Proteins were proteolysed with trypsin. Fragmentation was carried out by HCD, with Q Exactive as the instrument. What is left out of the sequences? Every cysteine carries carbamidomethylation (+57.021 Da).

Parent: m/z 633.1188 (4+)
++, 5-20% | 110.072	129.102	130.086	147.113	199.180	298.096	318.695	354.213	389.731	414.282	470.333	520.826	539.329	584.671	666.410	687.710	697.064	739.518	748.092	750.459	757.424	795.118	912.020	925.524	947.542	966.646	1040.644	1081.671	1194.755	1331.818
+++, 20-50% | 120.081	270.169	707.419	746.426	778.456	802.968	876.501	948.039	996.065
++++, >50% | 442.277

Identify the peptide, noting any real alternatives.
RLTAPPAAFLCHLDNLLRPLLK
Assignment confidence: 99%
Not ruled out: -

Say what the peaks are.
b4 (442.277), b8 (778.456), imm. F (120.081), b5²⁺ (270.169), b7 (707.419), y12²⁺ (746.426), y17²⁺ (996.065), y13²⁺ (802.968), y16²⁺ M+1 (948.039), y14²⁺ (876.501), y15²⁺ (912.020), y11²⁺ (666.410), b9 (925.524), y1 (147.113), y16²⁺ (947.542), y1-NH3 (130.086), y9 (1081.671), b20³⁺ (757.424), y10 (1194.755), y1-H2O (129.102), b6²⁺ (318.695), b21³⁺ (795.118), a4 (414.282), b8²⁺ (389.731), b7²⁺ (354.213), b5 (539.329), y4 (470.333), y8 (966.646), a8 (750.459), y14³⁺ (584.671), imm. H (110.072), y6 (739.518), y11 (1331.818), int CH (298.096)

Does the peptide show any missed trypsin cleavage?
Missed cleavages: 1; C-terminal to R1.

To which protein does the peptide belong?
Non-homologous end-joining factor 1 (NHEJ1, Q9H9Q4), residues 64 to 85.

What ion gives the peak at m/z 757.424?
What appears at m/z 757.424 is b20³⁺, namely the first 20 residues (RLTAPPAAFLCHLDNLLRPL), charge 3+.

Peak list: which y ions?
y1, y4, y6, y8, y9, y10, y11, y12, y13, y14, y15, y16 and y17.